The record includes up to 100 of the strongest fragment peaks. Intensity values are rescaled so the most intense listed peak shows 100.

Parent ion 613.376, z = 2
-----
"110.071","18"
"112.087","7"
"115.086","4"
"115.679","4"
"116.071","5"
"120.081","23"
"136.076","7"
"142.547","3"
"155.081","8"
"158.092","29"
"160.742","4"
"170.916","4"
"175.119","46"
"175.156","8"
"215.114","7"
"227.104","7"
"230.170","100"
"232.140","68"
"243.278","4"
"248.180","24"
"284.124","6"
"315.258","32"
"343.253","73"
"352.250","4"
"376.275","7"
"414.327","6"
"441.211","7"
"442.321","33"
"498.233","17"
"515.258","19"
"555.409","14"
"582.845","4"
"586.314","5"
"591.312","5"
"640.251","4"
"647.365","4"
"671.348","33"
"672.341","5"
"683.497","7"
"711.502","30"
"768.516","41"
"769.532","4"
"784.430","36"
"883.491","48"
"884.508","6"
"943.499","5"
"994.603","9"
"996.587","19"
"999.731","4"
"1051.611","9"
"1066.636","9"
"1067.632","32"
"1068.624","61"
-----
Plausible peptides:
1. [TMT6plex]-LVLGVGPEGR (99%)
Mods: a TMT 6/10/11-plex tag on the N-terminus
Monoisotopic mass: 1224.7393 Da
Share of listed intensity explained: 70%
Cleavages seen: 7 of 9
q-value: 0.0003
Source protein: Type II toxin-antitoxin system HipA family toxin (D0Y83_01290, A0A5P6N7R2)
Precursor neutral mass: 1224.737 Da
Residues the ladder does not order: G4-V5, P7-E8
Peak identities:
- 112.087: Imm-R-NH3
- 155.081: internal-GP
- 158.092: y1-NH3
- 175.119: y1
- 215.114: y2-NH3
- 227.104: internal-PE
- 230.170: tag ion
- 232.140: y2
- 284.124: internal-GPE
- 315.258: a1
- 343.253: b1
- 414.327: a2
- 441.211: y4-NH3
- 442.321: b2
- 498.233: y5-NH3
- 515.258: y5
- 555.409: b3
- 671.348: y7
- 683.497: a5
- 711.502: b5
- 768.516: b6
- 784.430: y8
- 883.491: y9
- 994.603: b8

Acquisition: Sample from Qipengyuania flava. The study asks how the cold-seep bacterium Erythrobacter flavus 21-3, which lacks the Sox complex, oxidises thiosulfate and makes zero-valent sulfur. TMT proteomics compared cells grown in 2216E medium with or without 40 mM thiosulfate, harvested at 18 h and 36 h, in three biological replicates. Candidate genes were then tested with knockout mutants. Proteins were digested with trypsin. Fragmentation: HCD; instrument: Q Exactive Plus.